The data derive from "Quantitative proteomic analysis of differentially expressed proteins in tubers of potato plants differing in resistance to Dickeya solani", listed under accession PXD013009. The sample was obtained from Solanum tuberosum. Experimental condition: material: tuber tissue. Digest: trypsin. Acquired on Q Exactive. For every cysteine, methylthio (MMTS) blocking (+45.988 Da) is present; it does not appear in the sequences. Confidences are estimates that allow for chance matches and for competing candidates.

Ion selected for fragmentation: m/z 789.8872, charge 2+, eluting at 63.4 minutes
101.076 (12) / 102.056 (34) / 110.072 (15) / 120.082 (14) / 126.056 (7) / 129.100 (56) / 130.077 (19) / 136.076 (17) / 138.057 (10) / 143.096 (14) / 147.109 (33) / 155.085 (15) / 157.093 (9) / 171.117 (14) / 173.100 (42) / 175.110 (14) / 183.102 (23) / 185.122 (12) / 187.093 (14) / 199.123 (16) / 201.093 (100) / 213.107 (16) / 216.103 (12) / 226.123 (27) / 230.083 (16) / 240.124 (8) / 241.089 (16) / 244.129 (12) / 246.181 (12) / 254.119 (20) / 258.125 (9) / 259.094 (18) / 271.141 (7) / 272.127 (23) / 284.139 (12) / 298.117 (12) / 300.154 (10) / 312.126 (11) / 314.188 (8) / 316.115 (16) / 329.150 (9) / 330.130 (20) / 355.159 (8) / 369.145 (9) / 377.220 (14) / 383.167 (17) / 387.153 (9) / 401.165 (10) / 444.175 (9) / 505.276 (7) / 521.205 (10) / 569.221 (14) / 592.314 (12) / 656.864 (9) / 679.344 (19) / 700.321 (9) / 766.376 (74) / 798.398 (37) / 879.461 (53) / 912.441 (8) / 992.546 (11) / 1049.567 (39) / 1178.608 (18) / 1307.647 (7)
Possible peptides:
- EAAEEGLISSSQMVK 0.99
Formula: C65H111N17O26S
Calculated mass: 1577.7607 Da
Error: -0.5 ppm
Intensity explained: 36%
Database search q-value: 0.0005
Ion assignments: 102.056 a1 | 244.129 a3 | 246.181 y2 | 272.127 b3 | 300.154 int EGL | 316.115 int EEG | 330.130 int AEE | 377.220 y3 | 387.153 int AEEG | 401.165 b4 | 505.276 y4 | 569.221 b6-H2O | 592.314 y5 | 679.344 y6 | 700.321 b7 | 766.376 y7 | 879.461 y8 | 992.546 y9 | 1049.567 y10 | 1178.608 y11 | 1307.647 y12